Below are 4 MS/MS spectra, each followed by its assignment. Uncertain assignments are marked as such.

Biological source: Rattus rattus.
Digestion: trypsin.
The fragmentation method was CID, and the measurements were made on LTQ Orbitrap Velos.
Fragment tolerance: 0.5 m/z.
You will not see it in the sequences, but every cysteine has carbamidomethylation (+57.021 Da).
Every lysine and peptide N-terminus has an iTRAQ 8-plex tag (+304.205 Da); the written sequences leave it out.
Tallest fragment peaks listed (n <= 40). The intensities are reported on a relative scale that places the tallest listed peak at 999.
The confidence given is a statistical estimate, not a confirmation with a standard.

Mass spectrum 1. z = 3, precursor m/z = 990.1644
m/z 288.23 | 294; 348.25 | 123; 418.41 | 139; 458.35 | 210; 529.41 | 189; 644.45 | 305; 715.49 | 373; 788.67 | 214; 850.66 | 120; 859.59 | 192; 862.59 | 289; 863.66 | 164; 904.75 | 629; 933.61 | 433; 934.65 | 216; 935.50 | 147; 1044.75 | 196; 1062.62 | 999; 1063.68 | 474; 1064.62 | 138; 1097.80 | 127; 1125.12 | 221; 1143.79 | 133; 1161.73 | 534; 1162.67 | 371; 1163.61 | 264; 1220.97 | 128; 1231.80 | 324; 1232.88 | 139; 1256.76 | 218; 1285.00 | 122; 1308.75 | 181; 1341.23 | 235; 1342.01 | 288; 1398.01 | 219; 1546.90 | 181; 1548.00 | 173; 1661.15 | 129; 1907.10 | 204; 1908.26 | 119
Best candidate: LALADAGDTVEDANFVEAM(ox)ADAGILR
Chance of being right: 99%
Other contenders: n/a
PTMs: oxidation on M19 | Formula: C120[13C]7H206N33[15N]O45S | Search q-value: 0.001 | Protein match: Leucine--tRNA ligase, cytoplasmic (Lars1, Q5PPJ6) | Residues: 743-768 | Precursor neutral mass: 2967.471 Da
Matched peaks:
y2: 288.23
b1: 418.41
y4: 458.35
y5: 529.41
y6: 644.45
y7: 715.49
b5: 788.67
b6: 859.59
y8: 862.59
y8 13C: 863.66
b15^2: 904.75
y9: 933.61
y9 13C: 934.65
y10: 1062.62
y10 13C: 1063.68
y11: 1161.73
y11 13C: 1162.67
b21^2: 1220.97
b10: 1231.80
b10 13C: 1232.88
b23^2: 1285.00
y12: 1308.75
b24^2: 1341.23
b25^2: 1398.01
b13: 1546.90
b13 13C: 1548.00
b16: 1907.10
b16 13C: 1908.26

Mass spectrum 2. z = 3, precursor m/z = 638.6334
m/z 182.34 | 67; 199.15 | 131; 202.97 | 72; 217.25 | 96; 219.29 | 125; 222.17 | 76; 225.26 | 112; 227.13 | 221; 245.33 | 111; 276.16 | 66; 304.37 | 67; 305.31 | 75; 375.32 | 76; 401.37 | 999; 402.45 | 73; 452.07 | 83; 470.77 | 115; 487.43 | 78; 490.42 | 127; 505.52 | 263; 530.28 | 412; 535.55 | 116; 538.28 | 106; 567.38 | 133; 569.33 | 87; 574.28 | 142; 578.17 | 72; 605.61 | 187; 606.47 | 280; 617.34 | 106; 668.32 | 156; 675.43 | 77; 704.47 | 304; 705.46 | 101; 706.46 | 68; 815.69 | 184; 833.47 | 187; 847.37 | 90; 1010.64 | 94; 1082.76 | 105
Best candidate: SLTSSDDAESSEPER
Chance of being right: 99%
Other contenders: n/a
PTMs: only the fixed ones | Formula: C69[13C]7H124N21[15N]O35 | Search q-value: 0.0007 | Precursor neutral mass: 1912.878 Da
Matched peaks:
y2: 304.37
y3: 401.37
y3 13C: 402.45
b2-18: 487.43
b2: 505.52
y4: 530.28
b3: 606.47
y5: 617.34
b4-18: 675.43
y6: 704.47
y7: 833.47
b7: 1010.64

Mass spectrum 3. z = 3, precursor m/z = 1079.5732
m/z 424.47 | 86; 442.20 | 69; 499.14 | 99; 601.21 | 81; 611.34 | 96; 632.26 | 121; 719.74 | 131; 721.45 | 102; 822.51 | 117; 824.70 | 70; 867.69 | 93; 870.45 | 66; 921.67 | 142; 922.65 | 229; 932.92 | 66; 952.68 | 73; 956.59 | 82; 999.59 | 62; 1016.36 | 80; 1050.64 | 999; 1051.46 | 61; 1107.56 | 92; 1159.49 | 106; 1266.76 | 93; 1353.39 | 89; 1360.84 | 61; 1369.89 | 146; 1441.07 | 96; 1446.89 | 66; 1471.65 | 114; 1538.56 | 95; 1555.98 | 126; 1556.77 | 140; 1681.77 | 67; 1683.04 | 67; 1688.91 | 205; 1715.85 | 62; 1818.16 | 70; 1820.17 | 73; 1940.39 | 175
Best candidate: FSAVLVEPPPLNLPSAGLSSQELSGPGDGP
Chance of being right: 60%
Other contenders: something else (prob. 40%)
Precursor neutral mass: 3235.698 Da
Matched peaks:
a1: 424.47
y5: 442.20
y6: 499.14
b5: 822.51
b6: 921.67
y10: 956.59
b7: 1050.64
b7 13C: 1051.46
b24-18^2: 1360.84
b24^2: 1369.89
b26^2: 1446.89
y17: 1555.98

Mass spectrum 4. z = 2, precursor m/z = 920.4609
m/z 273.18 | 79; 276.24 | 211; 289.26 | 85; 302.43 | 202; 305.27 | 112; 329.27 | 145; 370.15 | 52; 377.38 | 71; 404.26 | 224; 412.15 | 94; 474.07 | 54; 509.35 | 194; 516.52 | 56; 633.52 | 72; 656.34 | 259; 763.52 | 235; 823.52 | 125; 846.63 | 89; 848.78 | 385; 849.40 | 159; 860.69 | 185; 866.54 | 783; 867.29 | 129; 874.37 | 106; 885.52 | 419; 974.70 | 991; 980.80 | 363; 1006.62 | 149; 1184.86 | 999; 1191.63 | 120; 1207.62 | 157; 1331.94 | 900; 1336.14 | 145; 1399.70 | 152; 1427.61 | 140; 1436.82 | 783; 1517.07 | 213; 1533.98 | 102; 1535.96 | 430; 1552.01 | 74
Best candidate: VTQQVNPIFSDCQ
Chance of being right: 99%
Other contenders: n/a
PTMs: only the fixed ones | Formula: C72[13C]7H126N21[15N]O26S | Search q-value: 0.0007 | Protein match: GMP reductase (Gmpr2, A0A0G2JX25) | Residues: 336-348 | Precursor neutral mass: 1838.907 Da
Matched peaks:
y2-18: 289.26
y3-18: 404.26
y4: 509.35
b3: 633.52
y5: 656.34
y7-17: 849.40
b5: 860.69
y7: 866.54
b6: 974.70
y8: 980.80
b8: 1184.86
y10: 1207.62
b9: 1331.94
y12: 1436.82
b11: 1533.98